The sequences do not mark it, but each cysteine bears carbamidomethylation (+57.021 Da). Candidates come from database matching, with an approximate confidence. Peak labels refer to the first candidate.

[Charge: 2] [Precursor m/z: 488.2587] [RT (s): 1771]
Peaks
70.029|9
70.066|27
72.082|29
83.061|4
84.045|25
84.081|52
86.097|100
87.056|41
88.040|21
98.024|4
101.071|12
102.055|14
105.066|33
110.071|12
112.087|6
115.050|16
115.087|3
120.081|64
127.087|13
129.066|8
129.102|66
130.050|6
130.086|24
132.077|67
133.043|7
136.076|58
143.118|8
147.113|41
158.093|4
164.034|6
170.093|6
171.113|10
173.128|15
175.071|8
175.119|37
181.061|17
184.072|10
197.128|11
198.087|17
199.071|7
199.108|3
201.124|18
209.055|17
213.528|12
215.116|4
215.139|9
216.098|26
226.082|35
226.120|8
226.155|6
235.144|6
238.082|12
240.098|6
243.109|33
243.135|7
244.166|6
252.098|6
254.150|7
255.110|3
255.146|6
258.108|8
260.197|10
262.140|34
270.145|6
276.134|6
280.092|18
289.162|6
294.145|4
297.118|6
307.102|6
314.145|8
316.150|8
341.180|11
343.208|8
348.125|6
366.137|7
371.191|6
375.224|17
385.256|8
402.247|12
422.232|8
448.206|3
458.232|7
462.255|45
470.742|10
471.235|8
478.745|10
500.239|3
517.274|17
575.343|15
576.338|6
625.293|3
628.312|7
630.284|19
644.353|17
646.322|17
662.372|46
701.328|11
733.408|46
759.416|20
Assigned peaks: y1 (147.113) | y2 (262.140) | y3 (375.224) | y4 (462.255) | y5 (575.343) | y6 (662.372) | y7 (733.408) | b2 (243.109) | b3 (314.145) | y1-H2O (129.102) | y1-NH3 (130.086) | y8-H2O++ (422.232) | b2-NH3 (226.082) | b3-NH3 (297.118) | a1 (87.056) | a2 (215.116) | int(SLD) (316.150) | Q-NH3 immonium (84.045) | K-NH3 immonium (84.081) | L/I immonium (86.097) | D immonium (88.040) | Q immonium (101.071)
Sequence: NQASISLDK - 99%
Elemental formula: C40H70N12O16 | Theoretical neutral mass: 974.5033 Da | Mass error: -0.4 ppm | Intensity explained: 41% | Bond coverage: 7 of 8 | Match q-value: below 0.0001 | Source protein: SH3 domain-containing protein (DPMN_053026, A0A9D4CMY5) | Taxon: Dreissena polymorpha | Neutral mass: 974.503 Da

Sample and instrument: Organism: Dreissena polymorpha. The sample was digested using trypsin. The mass spectrometer was Q Exactive.